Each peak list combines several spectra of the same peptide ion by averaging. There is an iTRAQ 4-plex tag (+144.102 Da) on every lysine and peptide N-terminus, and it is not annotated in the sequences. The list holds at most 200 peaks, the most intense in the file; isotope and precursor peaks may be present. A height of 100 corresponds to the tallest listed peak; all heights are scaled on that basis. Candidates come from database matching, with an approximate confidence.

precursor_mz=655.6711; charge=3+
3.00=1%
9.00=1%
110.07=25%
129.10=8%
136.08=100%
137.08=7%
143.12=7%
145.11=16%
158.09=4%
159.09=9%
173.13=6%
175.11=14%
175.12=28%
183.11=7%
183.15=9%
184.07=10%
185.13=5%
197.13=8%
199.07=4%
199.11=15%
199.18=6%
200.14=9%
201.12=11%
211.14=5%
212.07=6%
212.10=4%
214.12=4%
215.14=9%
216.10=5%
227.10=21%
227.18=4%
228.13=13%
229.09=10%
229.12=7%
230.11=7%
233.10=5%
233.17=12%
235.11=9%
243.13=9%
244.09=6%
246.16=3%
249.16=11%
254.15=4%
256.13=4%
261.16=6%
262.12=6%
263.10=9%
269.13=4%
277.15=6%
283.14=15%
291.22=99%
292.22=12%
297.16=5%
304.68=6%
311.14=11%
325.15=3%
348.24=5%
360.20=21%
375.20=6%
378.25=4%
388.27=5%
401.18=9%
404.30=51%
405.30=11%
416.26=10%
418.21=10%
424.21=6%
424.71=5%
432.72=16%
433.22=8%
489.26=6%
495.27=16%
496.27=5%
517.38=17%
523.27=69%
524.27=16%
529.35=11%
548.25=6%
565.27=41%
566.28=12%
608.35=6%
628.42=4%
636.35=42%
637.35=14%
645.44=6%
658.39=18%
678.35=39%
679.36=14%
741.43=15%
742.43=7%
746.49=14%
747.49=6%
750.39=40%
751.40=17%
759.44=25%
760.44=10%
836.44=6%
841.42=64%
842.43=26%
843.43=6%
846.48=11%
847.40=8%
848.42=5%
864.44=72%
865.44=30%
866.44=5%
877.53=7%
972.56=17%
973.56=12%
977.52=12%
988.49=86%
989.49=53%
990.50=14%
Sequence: SQYINNIFYLFNER 0.99
Chemical formula: C89[13C]3H133N22[15N]O25; Intensity explained: 60%; Order not shown by the fragments: S1-Q2, N12-E13
What each peak is: Imm-Y 136.08, y7 988.49, b6 864.44, b3 523.27, y6 841.42, y7+i 989.49, b4 636.35, y4 565.27, b5 750.39, y5 678.35, b6+i 865.44, y1 175.12, y6+i 842.43, b2 360.20, b5+i 751.40, a3 495.27, tag ion 145.11, b3+i 524.27, y4²⁺ 283.14, b4+i 637.35, y7+2i 990.50, y5+i 679.36, IN internal 228.13, IF-CO internal 233.17, b7 977.52, y4+i 566.28, YI-CO internal 249.16, FY internal 311.14, y3 418.21, NN internal 229.09, IN-CO internal 200.14, y3-NH3 401.18, b6-NH3 847.40, Imm-Y+i 137.08, a6 836.44, YI internal 277.15, NIF internal 375.20, y4-NH3 548.25, y6+2i 843.43, IF internal 261.16, a4 608.35, NE internal 244.09, FN internal 262.12, b6+2i 866.44, a3+i 496.27, NE-CO internal 216.10, b6-NH3+i 848.42, y1-NH3 158.09

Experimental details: Species: Plasmodium falciparum. Fragmentation type: HCD.